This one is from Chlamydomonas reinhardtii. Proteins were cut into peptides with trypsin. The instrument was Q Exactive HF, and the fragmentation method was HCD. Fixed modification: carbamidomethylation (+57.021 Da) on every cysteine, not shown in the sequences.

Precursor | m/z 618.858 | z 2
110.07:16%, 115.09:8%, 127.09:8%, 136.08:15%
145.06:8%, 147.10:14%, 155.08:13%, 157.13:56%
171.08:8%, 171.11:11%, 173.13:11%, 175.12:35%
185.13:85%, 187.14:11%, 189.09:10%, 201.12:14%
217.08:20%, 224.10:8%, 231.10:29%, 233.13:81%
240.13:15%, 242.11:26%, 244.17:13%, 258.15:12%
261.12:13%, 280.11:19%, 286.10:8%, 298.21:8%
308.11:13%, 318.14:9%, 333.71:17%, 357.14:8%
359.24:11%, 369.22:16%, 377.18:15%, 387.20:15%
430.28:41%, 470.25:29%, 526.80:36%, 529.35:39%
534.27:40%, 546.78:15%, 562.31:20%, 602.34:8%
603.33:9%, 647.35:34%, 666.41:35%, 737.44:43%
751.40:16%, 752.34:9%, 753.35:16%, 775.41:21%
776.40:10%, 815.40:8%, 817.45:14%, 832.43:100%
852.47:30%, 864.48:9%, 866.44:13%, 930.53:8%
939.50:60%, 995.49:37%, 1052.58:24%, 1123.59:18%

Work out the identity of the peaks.
175.12 -> y1 +R; 359.24 -> y3 +AL; 430.28 -> y4 +A; 529.35 -> y5 +V; 666.41 -> y6 +H; 333.71 -> y6²⁺; 737.44 -> y7 +A; 369.22 -> y7²⁺; 852.47 -> y8 +D; 939.50 -> y9 +S; 470.25 -> y9²⁺; 1052.58 -> y10 +L; 526.80 -> y10²⁺; 562.31 -> y11²⁺ +A; 185.13 -> b2 +LA; 298.21 -> b3 +L; 157.13 -> a2; 171.11 -> VA internal; 173.13 -> LS-CO internal; 201.12 -> LS internal; 110.07 -> Imm-H

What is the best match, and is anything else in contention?
1. LALSDAHVAALR (prob. 99%)

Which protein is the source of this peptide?
adenylate kinase (CHLRE_12g519950v5, A0A2K3D425), residues 1418 to 1429.

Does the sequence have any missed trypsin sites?
Missed cleavages: none.